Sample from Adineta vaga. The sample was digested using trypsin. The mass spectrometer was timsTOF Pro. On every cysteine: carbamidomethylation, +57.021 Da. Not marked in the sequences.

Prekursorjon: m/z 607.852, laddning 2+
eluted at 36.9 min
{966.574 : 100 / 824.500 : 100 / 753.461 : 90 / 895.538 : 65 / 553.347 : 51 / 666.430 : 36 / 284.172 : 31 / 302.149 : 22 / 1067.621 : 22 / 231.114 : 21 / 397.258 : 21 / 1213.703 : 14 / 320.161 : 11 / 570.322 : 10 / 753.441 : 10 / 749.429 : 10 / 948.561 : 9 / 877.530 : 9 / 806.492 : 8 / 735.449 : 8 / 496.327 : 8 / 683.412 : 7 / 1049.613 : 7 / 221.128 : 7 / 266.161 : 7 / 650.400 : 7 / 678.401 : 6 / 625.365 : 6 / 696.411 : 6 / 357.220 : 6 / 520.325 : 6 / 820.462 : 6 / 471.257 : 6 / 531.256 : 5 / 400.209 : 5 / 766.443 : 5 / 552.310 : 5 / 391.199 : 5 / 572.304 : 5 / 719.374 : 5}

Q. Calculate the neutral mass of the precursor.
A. Applying (m/z − 1.00728) × 2 yields 1213.689 Da.

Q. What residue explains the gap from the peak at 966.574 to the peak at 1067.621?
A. Difference 101.047, in line with threonine (T) (residue mass 101.048).

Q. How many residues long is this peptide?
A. The peptide is 12 residues long.

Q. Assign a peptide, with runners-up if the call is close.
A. FTAAASLGVIHK
Reliability: 0.99

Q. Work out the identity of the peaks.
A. a2 = 221.128; b2-18 = 231.114; y2-18 = 266.161; y2 = 284.172; b3-18 = 302.149; b3 = 320.161; b4 = 391.199; y3 = 397.258; y4 = 496.327; b6-18 = 531.256; y5 = 553.347; y6 = 666.430; b8 = 719.374; y7-18 = 735.449; y7 = 753.461; y8-18 = 806.492; y8 = 824.500; y9-18 = 877.530; y9 = 895.538; y10-18 = 948.561; y10 = 966.574; y11-18 = 1049.613; y11 = 1067.621